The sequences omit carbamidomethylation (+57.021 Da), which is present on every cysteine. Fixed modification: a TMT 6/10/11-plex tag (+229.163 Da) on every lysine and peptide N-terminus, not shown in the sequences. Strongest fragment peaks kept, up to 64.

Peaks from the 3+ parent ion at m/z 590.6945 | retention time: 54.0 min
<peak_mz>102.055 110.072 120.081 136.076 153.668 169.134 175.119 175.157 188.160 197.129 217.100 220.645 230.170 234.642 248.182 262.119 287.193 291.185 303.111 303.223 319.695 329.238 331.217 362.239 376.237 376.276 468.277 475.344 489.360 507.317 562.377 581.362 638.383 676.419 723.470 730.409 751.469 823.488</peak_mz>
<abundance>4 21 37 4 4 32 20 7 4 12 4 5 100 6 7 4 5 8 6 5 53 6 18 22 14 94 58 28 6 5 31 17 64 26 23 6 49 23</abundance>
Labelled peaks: y1 +K at 376.276, y2 +V at 475.344, y3 +S at 562.377, y4 +N at 676.419, y5 +F at 823.488, b1 +T at 331.217, b2 +H at 468.277, b2^2 at 234.642, b3 +L at 581.362, b3^2 at 291.185, b4 +G at 638.383, b4^2 at 319.695, b5 +L at 751.469, b5^2 at 376.237, a1 at 303.223, a5 at 723.470, int(PV-CO) at 169.134, int(PV) at 197.129, int(FN) at 262.119, Imm-H at 110.072, Imm-F at 120.081, cleaved tag at 230.170
Leading candidate: THLGLPVFNSVK
Conf.: 0.90
Calculated monoisotopic mass: 1769.0605 Da
Precursor error: +0.6 ppm
Share of listed intensity explained: 86%
Bond coverage: 10 of 11
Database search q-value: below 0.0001
Protein match: Succinate--CoA ligase [ADP/GDP-forming] subunit alpha, mitochondrial (suclg1, Q66I58)
Residues: 72-83
Organism: Danio rerio
Precursor neutral mass: 1769.062 Da
Order not shown by the fragments: P6-V7

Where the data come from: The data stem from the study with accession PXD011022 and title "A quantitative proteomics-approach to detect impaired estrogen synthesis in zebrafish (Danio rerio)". Organism: Danio rerio. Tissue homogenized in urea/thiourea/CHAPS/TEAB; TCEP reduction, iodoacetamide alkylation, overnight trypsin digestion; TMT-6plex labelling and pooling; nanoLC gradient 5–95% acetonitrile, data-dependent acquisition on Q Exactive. Conditions of this sample: material: testis; time: 21 days exposure. The digest was prepared with trypsin. The peptides were measured on Q Exactive.